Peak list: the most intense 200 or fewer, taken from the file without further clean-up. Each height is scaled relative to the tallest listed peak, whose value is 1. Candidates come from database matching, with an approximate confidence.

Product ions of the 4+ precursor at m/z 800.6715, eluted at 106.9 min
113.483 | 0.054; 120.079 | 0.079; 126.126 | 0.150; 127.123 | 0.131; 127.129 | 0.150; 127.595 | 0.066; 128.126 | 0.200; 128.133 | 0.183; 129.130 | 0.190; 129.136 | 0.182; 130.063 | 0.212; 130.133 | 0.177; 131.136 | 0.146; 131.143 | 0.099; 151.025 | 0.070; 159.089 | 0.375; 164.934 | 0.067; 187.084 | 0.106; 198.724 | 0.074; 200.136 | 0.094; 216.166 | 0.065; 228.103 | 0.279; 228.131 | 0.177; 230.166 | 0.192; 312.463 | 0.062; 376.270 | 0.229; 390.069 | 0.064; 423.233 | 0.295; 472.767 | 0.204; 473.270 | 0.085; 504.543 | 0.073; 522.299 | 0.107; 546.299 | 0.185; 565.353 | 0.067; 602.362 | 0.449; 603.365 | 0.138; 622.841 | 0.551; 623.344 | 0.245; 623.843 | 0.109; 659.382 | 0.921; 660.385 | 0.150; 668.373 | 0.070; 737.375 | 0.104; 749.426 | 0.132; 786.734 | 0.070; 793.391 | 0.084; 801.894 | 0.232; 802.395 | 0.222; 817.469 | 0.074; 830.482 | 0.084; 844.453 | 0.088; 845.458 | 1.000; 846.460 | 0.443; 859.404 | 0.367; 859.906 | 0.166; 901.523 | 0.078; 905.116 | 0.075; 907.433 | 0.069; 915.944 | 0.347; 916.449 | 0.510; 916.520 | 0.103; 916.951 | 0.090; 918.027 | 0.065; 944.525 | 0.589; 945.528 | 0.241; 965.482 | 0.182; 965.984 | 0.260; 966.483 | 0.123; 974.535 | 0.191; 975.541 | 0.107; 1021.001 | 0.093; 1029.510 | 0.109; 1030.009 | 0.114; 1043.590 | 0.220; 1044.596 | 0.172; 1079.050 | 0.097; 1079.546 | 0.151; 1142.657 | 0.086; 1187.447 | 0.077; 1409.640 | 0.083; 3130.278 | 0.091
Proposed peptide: [+229.1629]-QSTIWVVVQVLDENDNRPQFPEK[+229.1629]
ID confidence: 99%
Molecular formula: C138[13C]8H229N35[15N]2O43
Monoisotopic mass: 3198.7079 Da
Error: -15.9 ppm
Intensity explained: 77%
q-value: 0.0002
From protein: Protocadherin Fat 3 (Fat3, Q8BNA6)
Species: Mus musculus
Neutral mass: 3198.657 Da
Peak labels: 376.270 [y1], 602.362 [y3], 749.426 [y4], 974.535 [y6], 622.841 [y8 2+], 737.375 [y10 2+], 859.404 [y12 2+], 915.944 [y13 2+], 965.482 [y14 2+], 1029.510 [y15 2+], 1079.050 [y16 2+], 546.299 [b3], 659.382 [b4], 845.458 [b5], 944.525 [b6], 1043.590 [b7], 1142.657 [b8], 907.433 [y13-NH3 2+], 1021.001 [y15-NH3 2+], 817.469 [a5], 200.136 [internal VQ-CO], 228.131 [internal VQ], 120.079 [immonium F], 159.089 [immonium W], 230.166 [cleaved tag], 126.126 [reporter ion], 127.123 [reporter ion], 127.129 [reporter ion], 128.126 [reporter ion], 128.133 [reporter ion], 129.130 [reporter ion], 129.136 [reporter ion], 130.133 [reporter ion], 131.136 [reporter ion], 131.143 [reporter ion], 603.365 [y3 isotope], 623.344 [y8 2+ isotope], 623.843 [y8 2+ 2nd isotope], 660.385 [b4 isotope], 846.460 [b5 isotope], 859.906 [y12 2+ isotope], 916.449 [y13 2+ isotope], 916.951 [y13 2+ 2nd isotope], 945.528 [b6 isotope], 965.984 [y14 2+ isotope], 966.483 [y14 2+ 2nd isotope], 975.541 [y6 isotope], 1030.009 [y15 2+ isotope], 1044.596 [b7 isotope], 1079.546 [y16 2+ isotope]

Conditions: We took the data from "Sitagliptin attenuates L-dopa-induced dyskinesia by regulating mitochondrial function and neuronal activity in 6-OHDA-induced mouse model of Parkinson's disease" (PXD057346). organism=Mus musculus. The sample: run type: fraction series; material: striatum; mixed conditions: vehicle + L-dopa and sitagliptin + L-dopa; fraction: fraction 09. enzyme=trypsin. The instrument was Orbitrap Exploris 240, and the fragmentation method was HCD.